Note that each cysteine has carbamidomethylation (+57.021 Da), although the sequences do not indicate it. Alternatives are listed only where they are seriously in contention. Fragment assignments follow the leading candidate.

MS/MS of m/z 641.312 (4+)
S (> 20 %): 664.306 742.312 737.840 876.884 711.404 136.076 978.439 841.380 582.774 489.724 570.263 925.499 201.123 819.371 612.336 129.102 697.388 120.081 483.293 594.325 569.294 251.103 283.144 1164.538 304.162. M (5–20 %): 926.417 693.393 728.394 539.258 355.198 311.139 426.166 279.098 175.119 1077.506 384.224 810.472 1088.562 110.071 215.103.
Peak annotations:
| m/z | ion |
|---|---|
| 175.12 | y1 +R |
| 304.16 | y2 +E |
| 570.26 | y4 +HE |
| 742.31 | y6 +GD |
| 841.38 | y7 +V |
| 978.44 | y8 +H |
| 489.72 | y8²⁺ |
| 1077.51 | y9 +V |
| 539.26 | y9²⁺ |
| 1164.54 | y10 +S |
| 582.77 | y10²⁺ |
| 664.31 | y11²⁺ +Y |
| 737.84 | y12²⁺ +F |
| 819.37 | y13²⁺ +Y |
| 876.88 | y14²⁺ +D |
| 926.42 | y15²⁺ +V |
| 612.34 | b6 |
| 711.40 | b7 +V |
| 810.47 | b8 +V |
| 925.50 | b9 +D |
| 1088.56 | b10 +Y |
| 594.33 | b6-H2O |
| 693.39 | b7-H2O |
| 201.12 | a2 |
| 215.10 | internal VD |
| 251.10 | internal YS |
| 279.10 | internal DY |
| 283.14 | internal YF-CO |
| 311.14 | internal YF |
| 355.20 | internal PGTV |
| 384.22 | internal KPGT |
| 426.17 | internal DYF |
| 569.29 | internal PGTVVD |
| 110.07 | H immonium |
| 120.08 | F immonium |
| 136.08 | Y immonium |
Best hit: DIKPGTVVDYFYSVHVGDHEER
Conf.: very strong
Not ruled out: none in contention
PTMs: none | Share of listed intensity explained: 92%

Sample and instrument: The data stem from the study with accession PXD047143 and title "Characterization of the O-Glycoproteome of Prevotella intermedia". Biological source: Prevotella intermedia ATCC 25611 = DSM 20706. Prevotella intermedia was fractionated into membrane, soluble, detergent-extracted inner membrane and outer membrane vesicle samples to characterise its O-glycoproteome. Some membrane and vesicle samples were partially deglycosylated with trifluoromethanesulfonic acid. Proteins were separated by SDS-PAGE into 12 gel segments, digested and analysed by LC-MS/MS. Conditions of this sample: strain: ATCC 25611. enzyme=trypsin. Data acquired on Orbitrap Fusion Lumos.